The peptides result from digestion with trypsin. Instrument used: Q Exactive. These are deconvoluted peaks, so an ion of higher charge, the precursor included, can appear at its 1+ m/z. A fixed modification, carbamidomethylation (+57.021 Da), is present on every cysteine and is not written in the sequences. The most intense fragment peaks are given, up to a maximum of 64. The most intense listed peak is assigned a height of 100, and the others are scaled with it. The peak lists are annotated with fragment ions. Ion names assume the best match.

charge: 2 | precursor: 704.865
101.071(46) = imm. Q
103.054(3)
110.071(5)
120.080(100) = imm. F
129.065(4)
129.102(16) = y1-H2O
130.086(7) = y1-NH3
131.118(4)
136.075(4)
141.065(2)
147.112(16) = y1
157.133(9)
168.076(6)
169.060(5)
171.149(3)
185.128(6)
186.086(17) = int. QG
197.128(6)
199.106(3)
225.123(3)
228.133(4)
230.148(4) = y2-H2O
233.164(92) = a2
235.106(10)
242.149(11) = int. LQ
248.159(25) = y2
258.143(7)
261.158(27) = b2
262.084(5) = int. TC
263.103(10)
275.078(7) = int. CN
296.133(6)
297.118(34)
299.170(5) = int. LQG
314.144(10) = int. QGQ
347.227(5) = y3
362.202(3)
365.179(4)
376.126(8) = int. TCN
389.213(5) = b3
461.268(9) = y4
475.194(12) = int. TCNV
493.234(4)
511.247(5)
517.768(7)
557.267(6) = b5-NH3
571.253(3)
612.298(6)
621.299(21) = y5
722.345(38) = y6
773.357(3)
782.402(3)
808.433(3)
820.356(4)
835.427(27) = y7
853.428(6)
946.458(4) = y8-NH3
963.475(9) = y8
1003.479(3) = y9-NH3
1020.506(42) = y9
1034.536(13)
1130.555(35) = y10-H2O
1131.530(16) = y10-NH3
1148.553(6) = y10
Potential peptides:
  FLQGQLTCNVTK - 0.99
Mods: only the fixed ones
Calculated monoisotopic mass: 1407.7180 Da
Matched intensity: 76%
Bond coverage: 10 of 11
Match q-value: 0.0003